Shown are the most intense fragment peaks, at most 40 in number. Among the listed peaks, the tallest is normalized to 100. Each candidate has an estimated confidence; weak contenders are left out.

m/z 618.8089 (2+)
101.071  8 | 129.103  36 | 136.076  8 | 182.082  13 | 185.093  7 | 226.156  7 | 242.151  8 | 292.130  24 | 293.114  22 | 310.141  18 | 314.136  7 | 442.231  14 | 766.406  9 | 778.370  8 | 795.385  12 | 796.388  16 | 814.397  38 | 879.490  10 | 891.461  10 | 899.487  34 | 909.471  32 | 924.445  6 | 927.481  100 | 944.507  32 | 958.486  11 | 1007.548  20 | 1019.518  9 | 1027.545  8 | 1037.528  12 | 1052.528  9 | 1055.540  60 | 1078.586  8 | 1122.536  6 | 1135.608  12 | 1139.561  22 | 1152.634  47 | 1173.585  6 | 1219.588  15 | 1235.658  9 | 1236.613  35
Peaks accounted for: {"y_1+": 182.082, "y_2+": 310.141, "y_7+": 795.385, "y_9+": 1052.528, "y_10+": 1139.561, "b_2+": 185.093, "b_3+": 314.136, "b_4+": 442.231, "b_8+": 814.397, "b_9+": 927.481, "b_10+": 1055.540, "y_2-H2O+": 292.130, "y_2-NH3+": 293.114, "y_7-NH3+": 778.370, "y_10-NH3+": 1122.536, "b_8-H2O+": 796.388, "b_9-H2O+": 909.471, "b_10-H2O+": 1037.528, "a_9+": 899.487, "a_10+": 1027.545, "prec+": 1236.613, "internal-KP": 226.156, "internal-LQ": 242.151, "imm(Q)": 101.071, "imm(Y)": 136.076}
Candidate peptides:
  PSEKPSSTLQY (99%)
Theoretical neutral mass: 1235.6034 Da | Mass error: -0.1 ppm | Bonds covered: 7 of 10 | From protein: B-cell CLL/lymphoma 9-like protein (BCL9L, Q86UU0) | Protein positions: 1331-1341 | Protein's organism: Homo sapiens | Observed mass: 1235.603 Da

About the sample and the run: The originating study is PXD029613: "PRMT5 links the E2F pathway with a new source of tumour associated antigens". The material is from Homo sapiens. The sample: strain: HCT116; material: colon cancer cells. No enzymatic digestion preceded the measurement of these peptides. Measurements were performed with Orbitrap Fusion Lumos as the instrument.